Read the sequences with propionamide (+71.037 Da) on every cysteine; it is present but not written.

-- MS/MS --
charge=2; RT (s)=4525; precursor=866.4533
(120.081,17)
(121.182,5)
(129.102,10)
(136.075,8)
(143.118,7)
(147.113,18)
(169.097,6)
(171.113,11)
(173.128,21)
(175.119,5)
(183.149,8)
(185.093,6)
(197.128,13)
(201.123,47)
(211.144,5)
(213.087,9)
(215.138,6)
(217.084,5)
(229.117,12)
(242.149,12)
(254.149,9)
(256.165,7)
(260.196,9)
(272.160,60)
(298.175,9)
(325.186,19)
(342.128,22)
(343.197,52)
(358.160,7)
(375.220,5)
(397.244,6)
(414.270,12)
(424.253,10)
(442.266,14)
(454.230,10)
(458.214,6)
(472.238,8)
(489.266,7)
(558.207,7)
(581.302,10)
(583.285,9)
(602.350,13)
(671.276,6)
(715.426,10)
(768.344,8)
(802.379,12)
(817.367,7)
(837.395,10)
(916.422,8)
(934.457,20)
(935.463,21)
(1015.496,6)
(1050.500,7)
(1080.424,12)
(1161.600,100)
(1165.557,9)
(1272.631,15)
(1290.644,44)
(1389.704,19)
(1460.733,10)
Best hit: SLAAVEPSMMLLENVK (99%)
Modified residues: none | Formula: C75H130N18O24S2 | Monoisotopic mass: 1730.8947 Da | Mass error: -1.5 ppm | Bond coverage: 9 of 15 | Source protein: Family with sequence similarity 151 member B (FAM151B, A0A3Q1N8K4) | Protein positions: 119-134 | Species: Bos taurus | Precursor neutral mass: 1730.892 Da
Peaks accounted for: 129.102: y1-H2O, 143.118: internal-AV-CO, 147.113: y1, 171.113: internal-AV, 173.128: a2, 185.093: internal-PS, 201.123: b2, 229.117: internal-VE, 242.149: internal-AAV, 254.149: b3-H2O, 256.165: internal-LAA, 272.160: b3, 325.186: b4-H2O, 343.197: b4, 414.270: a5, 424.253: b5-H2O, 442.266: b5, 472.238: y4-NH3, 489.266: y4, 581.302: y10++, 602.350: y5, 715.426: y6, 1161.600: y10, 1272.631: y11-H2O, 1290.644: y11, 1389.704: y12, 1460.733: y13

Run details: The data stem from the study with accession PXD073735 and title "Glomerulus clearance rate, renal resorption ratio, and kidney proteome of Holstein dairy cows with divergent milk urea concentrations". Sample source (organism): Bos taurus. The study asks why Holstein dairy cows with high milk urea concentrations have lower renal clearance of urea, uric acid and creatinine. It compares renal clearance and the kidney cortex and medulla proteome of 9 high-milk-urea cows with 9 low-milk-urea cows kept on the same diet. The sample: strain: German Holstein; material: kidney cortex and medulla; medium: total mixed ration, 15% crude protein. Digested with trypsin. Spectra were acquired on Q Exactive HF.